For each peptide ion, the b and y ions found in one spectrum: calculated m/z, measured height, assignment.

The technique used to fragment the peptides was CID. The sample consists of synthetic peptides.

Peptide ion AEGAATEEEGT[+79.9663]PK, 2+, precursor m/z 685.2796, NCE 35
* 201.0870[7] b2
* 244.1656[14] y2
* 258.1085[19] b3
* 329.1456[20] b4
* 400.1827[15] b5
* 425.1796[26] y3
* 482.2010[21] y4
* 485.6919[3] y8++
* 501.2303[10] b6
* 521.2104[5] y9++
* 556.7290[9] y10++
* 585.2397[51] y11++
* 611.2437[13] y5
* 630.2729[10] b7
* 649.7610[13] y12++
* 740.2863[30] y6
* 759.3156[6] b8
* 869.3288[38] y7
* 888.3582[9] b9
* 945.3796[19] b10
* 970.3765[100] y8
* 1041.4136[79] y9
* 1112.4507[8] y10
* 1126.3936[3] b11
* 1169.4722[41] y11
* 1223.4464[3] b12

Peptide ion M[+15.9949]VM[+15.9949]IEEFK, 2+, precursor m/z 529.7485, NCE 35
* 247.1111[19] b2
* 294.1812[47] y2
* 394.1465[25] b3
* 406.6966[6] y6++
* 423.2238[20] y3
* 456.2308[4] y7++
* 507.2306[19] b4
* 552.2664[34] y4
* 636.2731[14] b5
* 665.3505[43] y5
* 765.3157[36] b6
* 812.3859[100] y6
* 911.4543[9] y7
* 912.3842[13] b7

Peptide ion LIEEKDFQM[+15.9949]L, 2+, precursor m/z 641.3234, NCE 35
* 227.1754[21] b2
* 279.1373[22] y2
* 356.2180[12] b3
* 407.1959[7] y3
* 438.2291[3] b7++
* 485.2606[18] b4
* 502.2584[6] b8++
* 528.2393[23] y8++
* 554.2643[8] y4
* 575.7761[86] b9++
* 584.7814[13] y9++
* 613.3555[56] b5
* 669.2913[9] y5
* 728.3825[12] b6
* 797.3862[20] y6
* 875.4509[16] b7
* 926.4288[24] y7
* 1003.5095[39] b8
* 1055.4714[100] y8
* 1150.5449[4] b9
* 1168.5554[1] y9

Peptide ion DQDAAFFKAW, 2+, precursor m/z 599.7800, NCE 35
* 205.0972[56] y1
* 244.0928[16] b2
* 276.1343[25] y2
* 359.1198[16] b3
* 385.2052[4] y6++
* 404.2292[35] y3
* 430.1569[18] b4
* 462.2165[4] b8++
* 478.2372[7] y8++
* 497.7351[57] b9++
* 501.1940[42] b5
* 542.2665[11] y9++
* 551.2977[57] y4
* 648.2624[27] b6
* 698.3661[71] y5
* 769.4032[48] y6
* 795.3308[27] b7
* 840.4403[17] y7
* 923.4258[25] b8
* 955.4672[36] y8
* 994.4629[100] b9

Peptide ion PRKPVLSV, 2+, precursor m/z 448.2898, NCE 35
* 205.1183[28] y2
* 254.1611[9] b2
* 289.6923[4] b5++
* 318.2024[5] y3
* 346.2343[100] b6++
* 382.2561[12] b3
* 389.7503[66] b7++
* 417.2708[5] y4
* 514.3235[4] y5
* 578.3773[36] b5
* 642.4185[5] y6
* 691.4614[57] b6
* 778.4934[2] b7

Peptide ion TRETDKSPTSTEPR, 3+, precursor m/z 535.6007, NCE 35
* 175.1190[6] y1
* 258.1561[2] b2
* 272.1717[100] y2
* 366.1878[2] b6++
* 387.1987[4] b3
* 394.2009[62] y7++
* 401.2143[20] y3
* 409.7038[28] b7++
* 437.7169[17] y8++
* 458.2302[6] b8++
* 488.2463[4] b4
* 502.2620[19] y4
* 508.7540[6] b9++
* 552.2700[2] b10++
* 559.2778[2] y10++
* 589.2940[31] y5
* 603.2733[36] b5
* 609.8017[2] y11++
* 667.3151[97] b12++
* 674.3230[2] y12++
* 690.3417[21] y6
* 731.3682[71] b6
* 787.3945[37] y7
* 818.4003[19] b7
* 874.4265[8] y8

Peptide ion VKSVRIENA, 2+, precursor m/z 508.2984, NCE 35
* 204.0979[4] y2
* 228.1707[16] b2
* 315.2027[3] b3
* 394.7167[3] y7++
* 406.7531[2] b7++
* 414.2711[2] b4
* 446.2245[3] y4
* 458.7642[27] y8++
* 463.7745[20] b8++
* 570.3722[3] b5
* 602.3256[5] y5
* 683.4563[3] b6
* 701.3940[10] y6
* 788.4261[100] y7
* 812.4988[12] b7

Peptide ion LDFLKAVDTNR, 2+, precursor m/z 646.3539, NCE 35
* 229.1183[3] b2
* 289.1619[1] y2
* 376.1867[33] b3
* 390.2096[42] y3
* 394.2393[1] b7++
* 402.2221[12] y7++
* 458.7642[9] y8++
* 489.2708[14] b4
* 502.2766[2] b9++
* 505.2365[39] y4
* 532.2984[59] y9++
* 559.2980[4] b10++
* 589.8118[18] y10++
* 604.3049[34] y5
* 617.3657[66] b5
* 675.3420[100] y6
* 688.4028[12] b6
* 787.4713[55] b7
* 803.4370[56] y7
* 902.4982[31] b8
* 916.5211[11] y8
* 1003.5459[1] b9
* 1063.5895[3] y9
* 1117.5887[1] b10

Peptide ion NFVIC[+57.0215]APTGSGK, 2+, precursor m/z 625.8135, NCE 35
* 204.1343[1] y2
* 262.1186[23] b2
* 348.1878[2] y4
* 361.1870[75] b3
* 445.7237[4] y9++
* 474.2711[27] b4
* 495.2579[5] y10++
* 546.2882[18] y6
* 568.7921[5] y11++
* 617.3253[33] y7
* 634.3018[3] b5
* 705.3389[9] b6
* 777.3560[74] y8
* 890.4400[100] y9
* 903.4393[1] b8
* 960.4608[2] b9
* 989.5084[55] y10
* 1047.4928[4] b10

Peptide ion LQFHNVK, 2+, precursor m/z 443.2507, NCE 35
* 147.1128[2] y1
* 242.1499[28] b2
* 246.1812[2] y2
* 322.6794[2] y5++
* 360.2242[7] y3
* 386.7086[10] y6++
* 389.2183[4] b3
* 497.2831[13] y4
* 526.2772[3] b4
* 640.3202[3] b5
* 644.3515[100] y5
* 739.3886[10] b6
* 772.4100[4] y6